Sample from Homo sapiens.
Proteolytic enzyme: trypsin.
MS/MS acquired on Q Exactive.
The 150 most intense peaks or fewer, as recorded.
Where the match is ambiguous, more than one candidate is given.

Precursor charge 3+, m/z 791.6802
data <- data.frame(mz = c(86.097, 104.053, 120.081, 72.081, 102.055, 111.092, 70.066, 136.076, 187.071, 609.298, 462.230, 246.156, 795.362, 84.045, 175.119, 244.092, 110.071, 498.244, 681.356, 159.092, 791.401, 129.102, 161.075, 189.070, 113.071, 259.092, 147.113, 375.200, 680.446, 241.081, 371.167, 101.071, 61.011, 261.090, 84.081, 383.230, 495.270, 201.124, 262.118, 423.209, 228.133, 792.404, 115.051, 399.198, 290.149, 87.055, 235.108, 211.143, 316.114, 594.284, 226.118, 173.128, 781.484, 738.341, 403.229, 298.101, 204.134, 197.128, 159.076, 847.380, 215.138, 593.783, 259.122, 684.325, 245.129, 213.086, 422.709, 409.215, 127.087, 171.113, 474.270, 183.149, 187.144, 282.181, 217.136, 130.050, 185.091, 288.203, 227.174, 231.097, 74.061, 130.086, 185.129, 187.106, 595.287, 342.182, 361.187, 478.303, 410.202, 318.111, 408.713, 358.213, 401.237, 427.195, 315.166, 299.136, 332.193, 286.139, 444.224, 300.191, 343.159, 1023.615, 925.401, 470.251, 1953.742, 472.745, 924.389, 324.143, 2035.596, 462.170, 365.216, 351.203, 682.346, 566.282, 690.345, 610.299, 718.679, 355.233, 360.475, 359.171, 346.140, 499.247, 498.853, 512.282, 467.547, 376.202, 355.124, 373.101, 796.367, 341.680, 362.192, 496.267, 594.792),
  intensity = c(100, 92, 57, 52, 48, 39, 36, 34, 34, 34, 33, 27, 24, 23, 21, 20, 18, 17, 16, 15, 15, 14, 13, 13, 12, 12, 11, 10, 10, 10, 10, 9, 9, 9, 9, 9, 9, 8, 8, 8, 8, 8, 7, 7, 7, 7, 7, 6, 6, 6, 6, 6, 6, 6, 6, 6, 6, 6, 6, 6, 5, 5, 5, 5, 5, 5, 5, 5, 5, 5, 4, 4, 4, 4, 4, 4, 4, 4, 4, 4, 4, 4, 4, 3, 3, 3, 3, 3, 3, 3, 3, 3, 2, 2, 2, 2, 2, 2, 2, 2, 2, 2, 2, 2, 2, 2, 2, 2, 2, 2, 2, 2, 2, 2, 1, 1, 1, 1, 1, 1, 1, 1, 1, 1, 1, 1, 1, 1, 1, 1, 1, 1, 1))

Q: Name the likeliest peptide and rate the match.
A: [Carbamyl]-AFVHWYVGEGMEEGEFSEAR (probable)

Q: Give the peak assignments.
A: 175.12 -> y1, 246.16 -> y2, 375.20 -> y3, 462.23 -> y4, 609.30 -> y5, 738.34 -> y6, 795.36 -> y7, 115.05 -> b1, 262.12 -> b2, 361.19 -> b3, 498.24 -> b4, 684.33 -> b5, 847.38 -> b6, 444.22 -> y4-H2O, 87.06 -> a1, 470.25 -> a4, 244.09 -> GEG internal, 286.14 -> VGE internal, 298.10 -> EEG-H2O internal, 316.11 -> EEG internal, 318.11 -> EGM internal, 343.16 -> VGEG internal, 72.08 -> imm. V, 84.05 -> imm. E-H2O, 102.06 -> imm. E, 104.05 -> imm. M, 110.07 -> imm. H, 120.08 -> imm. F, 136.08 -> imm. Y, 159.09 -> imm. W, 362.19 -> b3 isotope, 376.20 -> y3 isotope, 499.25 -> b4 isotope, 610.30 -> y5 isotope, 796.37 -> y7 isotope